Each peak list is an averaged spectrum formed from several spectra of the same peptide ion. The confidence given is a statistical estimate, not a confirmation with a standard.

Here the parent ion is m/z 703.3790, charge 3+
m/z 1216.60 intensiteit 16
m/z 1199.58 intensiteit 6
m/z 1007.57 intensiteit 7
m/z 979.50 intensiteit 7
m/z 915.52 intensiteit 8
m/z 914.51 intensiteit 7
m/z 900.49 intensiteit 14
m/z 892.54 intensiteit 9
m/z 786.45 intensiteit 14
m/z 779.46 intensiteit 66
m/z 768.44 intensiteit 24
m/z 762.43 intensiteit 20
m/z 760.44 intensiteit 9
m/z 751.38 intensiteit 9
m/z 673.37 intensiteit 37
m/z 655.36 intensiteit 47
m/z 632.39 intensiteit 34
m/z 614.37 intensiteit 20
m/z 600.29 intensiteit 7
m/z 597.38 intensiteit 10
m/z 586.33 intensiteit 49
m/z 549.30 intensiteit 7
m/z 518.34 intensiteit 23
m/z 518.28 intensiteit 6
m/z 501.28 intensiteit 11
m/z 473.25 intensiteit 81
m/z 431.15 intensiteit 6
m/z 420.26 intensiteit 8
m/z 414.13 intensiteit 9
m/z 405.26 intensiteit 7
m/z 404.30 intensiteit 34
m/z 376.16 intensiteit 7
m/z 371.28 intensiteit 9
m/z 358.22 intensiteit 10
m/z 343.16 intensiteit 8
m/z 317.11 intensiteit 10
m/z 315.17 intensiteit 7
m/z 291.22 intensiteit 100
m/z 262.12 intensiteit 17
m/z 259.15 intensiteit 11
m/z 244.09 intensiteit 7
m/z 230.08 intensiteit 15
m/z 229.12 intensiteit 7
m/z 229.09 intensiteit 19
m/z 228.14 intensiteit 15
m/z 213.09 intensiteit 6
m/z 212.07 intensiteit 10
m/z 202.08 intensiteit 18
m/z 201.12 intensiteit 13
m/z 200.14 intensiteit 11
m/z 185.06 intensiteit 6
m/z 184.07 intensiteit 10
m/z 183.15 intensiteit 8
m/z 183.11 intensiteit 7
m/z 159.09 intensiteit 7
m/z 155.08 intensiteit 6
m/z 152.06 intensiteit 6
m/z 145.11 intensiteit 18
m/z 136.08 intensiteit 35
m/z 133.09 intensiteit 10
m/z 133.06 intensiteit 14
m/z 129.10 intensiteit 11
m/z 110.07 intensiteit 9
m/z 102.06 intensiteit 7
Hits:
1) (itraq4)-NVDISLNSNDIFNNIK(itraq4) 99%
Mods: an iTRAQ 4-plex tag on the N-terminus and an iTRAQ 4-plex tag on K16; Chemical formula: C86[13C]6H150N24[15N]2O30; Monoisotopic mass: 2107.1153 Da; Share of listed intensity explained: 74%; Bond coverage: 14 of 15
Ion assignments: 291.22 y1, 404.30 y2, 518.34 y3, 632.39 y4, 779.46 y5, 892.54 y6, 1007.57 y7, 259.15 b1, 358.22 b2, 473.25 b3, 586.33 b4, 673.37 b5, 786.45 b6, 900.49 b7, 1216.60 b10, 762.43 y5-NH3, 655.36 b5-H2O, 768.44 b6-H2O, 1199.58 b10-NH3, 183.11 int. IS-H2O, 184.07 int. NS-H2O, 200.14 int. LN-CO, 201.12 int. IS, 202.08 int. NS, 228.14 int. LN, 229.09 int. NN, 229.12 int. DI, 230.08 int. ND, 262.12 int. FN, 315.17 int. SLN, 317.11 int. SND, 343.16 int. NDI, 376.16 int. FNN, 431.15 int. NSND, 145.11 whole tag

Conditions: Sampled organism(s): Plasmodium falciparum. Dissociation method: HCD.